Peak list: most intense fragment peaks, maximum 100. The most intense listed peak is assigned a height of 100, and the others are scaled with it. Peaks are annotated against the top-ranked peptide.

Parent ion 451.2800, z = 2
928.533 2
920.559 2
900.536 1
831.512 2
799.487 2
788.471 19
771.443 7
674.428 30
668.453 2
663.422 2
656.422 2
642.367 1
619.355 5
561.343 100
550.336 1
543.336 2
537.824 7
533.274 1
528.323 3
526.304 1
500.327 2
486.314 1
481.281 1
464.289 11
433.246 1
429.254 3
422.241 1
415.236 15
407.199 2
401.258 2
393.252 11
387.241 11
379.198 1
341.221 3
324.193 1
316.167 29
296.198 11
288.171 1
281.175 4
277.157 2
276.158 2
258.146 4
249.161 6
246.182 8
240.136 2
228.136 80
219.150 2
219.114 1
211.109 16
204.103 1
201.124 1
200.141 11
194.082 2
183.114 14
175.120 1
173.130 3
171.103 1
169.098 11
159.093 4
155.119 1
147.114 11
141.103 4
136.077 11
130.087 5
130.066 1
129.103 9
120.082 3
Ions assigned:
y1 +K: 147.114
y2 +V: 246.182
y3 +F: 393.252
y4 +A: 464.289
y5 +P: 561.343
y5++: 281.175
y6 +I: 674.428
y7 +N: 788.471
b2 +LN: 228.136
b3 +I: 341.221
y1-H2O: 129.103
y1-NH3: 130.087
y7-NH3: 771.443
b2-NH3: 211.109
b3-NH3: 324.193
a2: 200.141
int. PA-CO: 141.103
int. PA: 169.098
int. AF: 219.114
int. PAF: 316.167
int. PAFV: 415.236
int. IPAF: 429.254
Imm-F: 120.082
Best candidate: LNIPAFVK (confidence 0.99)
Modifications: none
Explained intensity: 75%
Bond coverage: 7 of 7
Protein: Cytoplasmic protein NCK2 (NCK2, O43639)
Residues: 112-119
Taxon: Homo sapiens
Neutral mass: 900.545 Da

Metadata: The material is from Homo sapiens. Fragmentation by HCD.